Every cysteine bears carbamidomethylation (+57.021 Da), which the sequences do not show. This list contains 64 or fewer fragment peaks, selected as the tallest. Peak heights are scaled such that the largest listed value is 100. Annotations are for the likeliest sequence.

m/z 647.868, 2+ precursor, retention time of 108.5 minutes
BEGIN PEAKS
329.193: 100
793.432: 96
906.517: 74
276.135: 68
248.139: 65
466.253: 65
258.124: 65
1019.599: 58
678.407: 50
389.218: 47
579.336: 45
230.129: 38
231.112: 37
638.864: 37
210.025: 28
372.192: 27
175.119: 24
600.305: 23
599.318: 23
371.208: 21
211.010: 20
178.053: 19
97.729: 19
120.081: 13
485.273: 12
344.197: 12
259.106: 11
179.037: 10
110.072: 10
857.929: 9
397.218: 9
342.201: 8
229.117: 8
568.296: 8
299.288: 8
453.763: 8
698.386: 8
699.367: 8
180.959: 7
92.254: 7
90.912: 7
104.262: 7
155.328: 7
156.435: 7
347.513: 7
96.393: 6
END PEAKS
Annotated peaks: 175.12 y(1) +R; 329.19 y(3) +PG; 466.25 y(4) +H; 579.34 y(5) +L; 678.41 y(6) +V; 793.43 y(7) +D; 397.22 y(7)^2; 906.52 y(8) +I; 453.76 y(8)^2; 1019.60 y(9) +I; 276.14 b(2) +QF; 389.22 b(3) +I; 258.12 b(2)-18; 259.11 b(2)-17; 371.21 b(3)-18; 372.19 b(3)-17; 485.27 b(4)-17; 599.32 b(5)-18; 600.31 b(5)-17; 698.39 b(6)-18; 699.37 b(6)-17; 248.14 a(2); 638.86 parent-18^2; 229.12 internal-ID; 342.20 internal-IID; 110.07 imm H; 120.08 imm F
Candidate: QFIIDVLHPGR
Confidence in the match: almost certain, 99%
Close rivals: n/a
Chemical formula: C60H95N17O15
Calculated mass: 1293.7194 Da
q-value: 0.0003
Species: Chlamydomonas reinhardtii
Precursor neutral mass: 1293.721 Da
Order taken from the database: Q1-F2, P9-G10

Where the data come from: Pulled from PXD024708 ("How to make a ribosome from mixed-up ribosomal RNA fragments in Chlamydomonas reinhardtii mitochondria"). organism=Chlamydomonas reinhardtii. The peptides result from digestion with trypsin. Spectra were acquired on Q Exactive.